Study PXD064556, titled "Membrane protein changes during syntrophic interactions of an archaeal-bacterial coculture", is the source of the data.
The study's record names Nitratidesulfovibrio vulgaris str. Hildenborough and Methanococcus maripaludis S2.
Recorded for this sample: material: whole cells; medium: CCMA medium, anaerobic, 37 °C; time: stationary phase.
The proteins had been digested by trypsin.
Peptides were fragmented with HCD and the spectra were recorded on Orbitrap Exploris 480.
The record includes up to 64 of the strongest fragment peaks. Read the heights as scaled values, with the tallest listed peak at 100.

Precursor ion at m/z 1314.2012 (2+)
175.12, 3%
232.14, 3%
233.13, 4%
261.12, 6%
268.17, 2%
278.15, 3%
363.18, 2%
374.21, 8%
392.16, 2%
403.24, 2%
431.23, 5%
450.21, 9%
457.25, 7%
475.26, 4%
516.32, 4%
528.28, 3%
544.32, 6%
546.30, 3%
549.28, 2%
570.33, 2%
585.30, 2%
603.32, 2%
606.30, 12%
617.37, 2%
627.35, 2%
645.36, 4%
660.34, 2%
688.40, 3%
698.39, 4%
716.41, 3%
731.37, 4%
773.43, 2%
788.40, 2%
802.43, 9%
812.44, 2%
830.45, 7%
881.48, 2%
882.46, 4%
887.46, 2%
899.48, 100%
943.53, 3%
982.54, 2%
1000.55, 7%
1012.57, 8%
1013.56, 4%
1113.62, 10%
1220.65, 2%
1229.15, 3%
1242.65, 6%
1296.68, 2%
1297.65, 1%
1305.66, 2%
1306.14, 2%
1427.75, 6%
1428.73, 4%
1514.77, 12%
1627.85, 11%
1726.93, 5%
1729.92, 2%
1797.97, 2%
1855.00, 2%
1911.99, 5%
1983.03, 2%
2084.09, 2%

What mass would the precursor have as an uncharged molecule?
The expression (m/z − 1.00728) × 2 evaluates to 2626.388 Da.

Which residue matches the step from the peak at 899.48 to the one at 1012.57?
A difference of 113.09 is observed; it matches leucine or isoleucine (L/I), residue mass 113.08.

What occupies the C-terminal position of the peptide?
Arginine [R].

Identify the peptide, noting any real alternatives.
GLPYLTAGGAVLSNAETLPPVGVSMGR (prob. 99%)

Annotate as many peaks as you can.
- y9, 899.48
- y6, 606.30
- y16, 1627.85
- y4, 450.21
- y8, 802.43
- y10, 1012.57
- internal-LPY, 374.21
- b9, 830.45
- b11, 1000.55
- y12, 1242.65
- y14, 1427.75
- internal-PY, 261.12
- b5, 544.32
- y20, 1911.99
- b4, 431.23
- y17, 1726.93
- internal-PYLT, 475.26
- a5, 516.32
- b6, 645.36
- b7-H2O, 698.39
- internal-PY-CO, 233.13
- y9-NH3, 882.46
- y2, 232.14
- y25++, 1229.15
- b7, 716.41
- y1, 175.12
- a7, 688.40
- b6-H2O, 627.35
- b8, 773.43
- b9-H2O, 812.44
- y21, 1983.03
- b3, 268.17
- y5, 549.28
- internal-PYLTAG, 603.32
- y19, 1855.00
- y25-NH3++, 1220.65
- y18, 1797.97
- a6, 617.37
- y22, 2084.09
- a4, 403.24
- b11-H2O, 982.54
- y3, 363.18

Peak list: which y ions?
y1, y2, y3, y4, y5, y6, y8, y9, y10, y12, y14, y16, y17, y18, y19, y20, y21, y22 and y25.

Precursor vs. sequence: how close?
The error is +3.4 ppm, given a calculated m/z of 1314.1967.

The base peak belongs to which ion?
The annotation at m/z 899.48 is y9, which stands for the last 9 residues (PPVGVSMGR), charge 1+.

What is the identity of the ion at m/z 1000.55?
Ion: b11. m/z: 1000.55. Corresponds to the first 11 residues (GLPYLTAGGAV), charge 1+.